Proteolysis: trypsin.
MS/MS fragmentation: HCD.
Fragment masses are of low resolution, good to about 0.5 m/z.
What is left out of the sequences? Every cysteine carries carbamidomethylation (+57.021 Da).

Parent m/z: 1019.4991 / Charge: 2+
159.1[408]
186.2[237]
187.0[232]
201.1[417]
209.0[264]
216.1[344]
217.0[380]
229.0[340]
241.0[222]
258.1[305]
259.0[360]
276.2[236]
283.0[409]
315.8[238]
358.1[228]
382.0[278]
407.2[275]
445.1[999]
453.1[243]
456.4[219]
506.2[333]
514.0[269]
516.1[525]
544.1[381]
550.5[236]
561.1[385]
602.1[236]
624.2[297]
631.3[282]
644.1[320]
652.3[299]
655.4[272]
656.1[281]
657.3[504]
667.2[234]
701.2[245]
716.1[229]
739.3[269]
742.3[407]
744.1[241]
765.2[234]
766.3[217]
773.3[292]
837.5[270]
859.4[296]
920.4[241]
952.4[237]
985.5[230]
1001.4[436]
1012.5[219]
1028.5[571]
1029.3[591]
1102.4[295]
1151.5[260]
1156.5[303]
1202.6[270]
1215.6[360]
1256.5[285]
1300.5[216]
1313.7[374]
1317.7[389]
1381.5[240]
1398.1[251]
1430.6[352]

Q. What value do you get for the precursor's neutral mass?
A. 2036.984 Da [(m/z − 1.00728) × 2].

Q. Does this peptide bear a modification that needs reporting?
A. Yes, it bears oxidation on M16.

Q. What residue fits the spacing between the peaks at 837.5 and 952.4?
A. Delta = 114.9; match: aspartate (D) (residue mass 115.0).

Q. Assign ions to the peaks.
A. 159.1 a2+ | 315.8 b3+ | 407.2 y3+ | 445.1 b4+ | 544.1 b5+ | 657.3 b6+ | 744.1 b7+ | 837.5 y7+ | 952.4 y8+ | 1381.5 y12+

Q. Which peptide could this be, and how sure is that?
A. {"DAEEVISQTIDTITDM[Oxidation]IK": "very strong"}

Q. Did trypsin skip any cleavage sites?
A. None were missed.

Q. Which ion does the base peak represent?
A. At m/z 445.1 the ion is b4+, which denotes the first 4 residues (DAEE), charge 1+.

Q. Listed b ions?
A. b3, b4, b5, b6 and b7.

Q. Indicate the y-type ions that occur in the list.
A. y3, y7, y8 and y12.